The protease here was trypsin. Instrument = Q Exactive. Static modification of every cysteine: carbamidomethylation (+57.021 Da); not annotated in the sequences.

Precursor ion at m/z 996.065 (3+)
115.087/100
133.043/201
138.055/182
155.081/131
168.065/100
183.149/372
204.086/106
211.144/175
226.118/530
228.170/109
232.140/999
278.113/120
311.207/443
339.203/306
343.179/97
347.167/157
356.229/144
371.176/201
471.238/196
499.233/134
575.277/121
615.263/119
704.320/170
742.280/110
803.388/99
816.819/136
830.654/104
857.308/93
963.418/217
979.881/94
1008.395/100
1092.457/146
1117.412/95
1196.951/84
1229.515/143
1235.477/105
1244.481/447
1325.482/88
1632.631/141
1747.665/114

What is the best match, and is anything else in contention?
AGPLCPGTGCGPDNGGCEHECVEEVDGR - confident

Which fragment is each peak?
[(133.043, "C(cam) immonium"), (155.081, "internal GP"), (183.149, "internal PL-28"), (211.144, "internal PL"), (226.118, "b3"), (232.140, "y2"), (311.207, "a4"), (339.203, "b4"), (347.167, "y3"), (371.176, "internal PLC"), (471.238, "a5"), (499.233, "b5"), (575.277, "y5"), (615.263, "y10^2+"), (704.320, "y6"), (803.388, "y7"), (816.819, "y14^2+"), (963.418, "y8"), (979.881, "y17^2+"), (1008.395, "y18^2+"), (1092.457, "y9"), (1229.515, "y10"), (1235.477, "y23-18^2+"), (1244.481, "y23^2+"), (1632.631, "y14")]

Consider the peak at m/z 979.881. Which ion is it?
m/z 979.881 is labelled y17^2+, which refers to the last 17 residues (PDNGGCEHECVEEVDGR), charge 2+.